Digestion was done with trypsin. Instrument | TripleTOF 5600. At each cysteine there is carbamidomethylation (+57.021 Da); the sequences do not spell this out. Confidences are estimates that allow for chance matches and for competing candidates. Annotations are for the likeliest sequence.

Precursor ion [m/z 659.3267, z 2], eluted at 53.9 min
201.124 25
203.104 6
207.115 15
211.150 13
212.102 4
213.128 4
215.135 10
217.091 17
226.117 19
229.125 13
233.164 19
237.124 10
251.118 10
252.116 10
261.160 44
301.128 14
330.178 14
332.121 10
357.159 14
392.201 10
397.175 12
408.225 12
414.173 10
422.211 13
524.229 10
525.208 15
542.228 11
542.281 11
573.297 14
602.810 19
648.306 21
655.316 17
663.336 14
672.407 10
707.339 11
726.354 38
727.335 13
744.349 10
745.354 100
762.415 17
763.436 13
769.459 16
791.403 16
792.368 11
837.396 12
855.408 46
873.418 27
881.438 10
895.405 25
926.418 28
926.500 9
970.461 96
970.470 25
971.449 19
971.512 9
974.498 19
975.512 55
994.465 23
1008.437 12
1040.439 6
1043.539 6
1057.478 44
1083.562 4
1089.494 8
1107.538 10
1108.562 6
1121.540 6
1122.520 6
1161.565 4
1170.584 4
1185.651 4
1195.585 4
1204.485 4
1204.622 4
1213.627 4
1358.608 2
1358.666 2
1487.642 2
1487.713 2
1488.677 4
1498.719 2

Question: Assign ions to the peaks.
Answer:
y4 422.211
y6 +PE 648.306
y7 +P 745.354
y9 +GA 873.418
y10 +P 970.470
y11 +L 1083.562
y11^2+ 542.281
y12 +S 1170.584
b6 573.297
y7-H2O 727.335
y9-H2O 855.408
b3-H2O 330.178
a2 207.115
int. PPESM 542.228

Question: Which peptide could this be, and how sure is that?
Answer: FSLPGAPPESMGK (confidence 99%)

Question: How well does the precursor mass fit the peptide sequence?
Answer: Computed m/z 659.3290, giving -3.5 ppm error.

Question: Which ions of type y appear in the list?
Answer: y4, y6, y7, y9, y10, y11 and y12.